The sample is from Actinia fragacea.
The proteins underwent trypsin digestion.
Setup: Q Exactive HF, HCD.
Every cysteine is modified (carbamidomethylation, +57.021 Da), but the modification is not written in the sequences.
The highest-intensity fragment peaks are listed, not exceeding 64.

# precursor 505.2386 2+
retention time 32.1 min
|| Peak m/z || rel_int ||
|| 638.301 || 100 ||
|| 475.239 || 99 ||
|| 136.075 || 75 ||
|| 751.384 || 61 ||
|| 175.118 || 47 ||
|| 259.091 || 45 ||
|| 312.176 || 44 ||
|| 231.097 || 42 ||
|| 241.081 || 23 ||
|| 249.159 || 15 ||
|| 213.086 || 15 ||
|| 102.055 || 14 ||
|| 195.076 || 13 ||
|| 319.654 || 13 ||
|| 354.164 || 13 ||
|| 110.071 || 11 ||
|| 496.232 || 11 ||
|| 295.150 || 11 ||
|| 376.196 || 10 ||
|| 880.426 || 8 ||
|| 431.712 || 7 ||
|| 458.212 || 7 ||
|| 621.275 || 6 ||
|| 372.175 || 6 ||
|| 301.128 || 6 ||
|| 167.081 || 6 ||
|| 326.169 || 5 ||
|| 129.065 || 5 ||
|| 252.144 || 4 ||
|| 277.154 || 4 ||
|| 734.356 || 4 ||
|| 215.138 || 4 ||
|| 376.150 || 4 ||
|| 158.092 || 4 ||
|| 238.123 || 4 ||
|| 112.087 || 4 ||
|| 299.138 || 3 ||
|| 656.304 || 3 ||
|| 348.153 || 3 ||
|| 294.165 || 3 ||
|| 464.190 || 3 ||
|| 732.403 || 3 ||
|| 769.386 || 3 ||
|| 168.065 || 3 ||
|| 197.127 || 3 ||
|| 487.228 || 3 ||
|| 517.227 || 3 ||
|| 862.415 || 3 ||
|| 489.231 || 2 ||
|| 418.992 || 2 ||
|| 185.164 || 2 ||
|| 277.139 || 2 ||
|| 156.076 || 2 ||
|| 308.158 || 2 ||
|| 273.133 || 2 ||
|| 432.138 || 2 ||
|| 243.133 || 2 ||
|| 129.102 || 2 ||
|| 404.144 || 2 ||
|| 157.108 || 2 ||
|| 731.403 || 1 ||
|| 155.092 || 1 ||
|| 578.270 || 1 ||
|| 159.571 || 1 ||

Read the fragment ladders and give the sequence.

The precursor is at m/z 505.2386, its charge is 2+, and its neutral mass is 1008.463 Da.

y series read C-terminus first; origin at water plus a proton (19.018):
y1 175.118: +156.100 = R
y2 312.176: +137.058 = H
y3 475.239: +163.063 = Y
y4 638.301: +163.062 = Y
y5 751.384: +113.083 = L/I
y6 880.426: +129.042 = E
MH+ - last y ion: 129.04 = E

Take a proton (1.007) as the start and read the b series from the N-terminus:
b2 259.091: +258.084 = perhaps E + E
b3 372.175: +113.084 = L/I

EELYYHR is the matched peptide, and its calculated mass is 1008.466 Da. These steps cannot tell L from I.

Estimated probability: 99%
Interpreted peaks:
a1	102.055
Imm-H	110.071
Imm-R-NH3	112.087
Imm-Y	136.075
y1-H2O	157.108
y1-NH3	158.092
y1	175.118
int EL-CO	215.138
a2	231.097
b2-H2O	241.081
int EL	243.133
int LY-CO	249.159
b2	259.091
int YH-CO	273.133
int LY	277.154
y2-H2O	294.165
y2-NH3	295.150
int YH	301.128
y2	312.176
y4²⁺	319.654
b3-H2O	354.164
b3	372.175
y5²⁺	376.196
y6-H2O²⁺	431.712
y3-NH3	458.212
int YYH	464.190
y3	475.239
prec-H2O²⁺	496.232
b4-H2O	517.227
y4-NH3	621.275
y4	638.301
y5-NH3	734.356
y5	751.384
y6-H2O	862.415
y6	880.426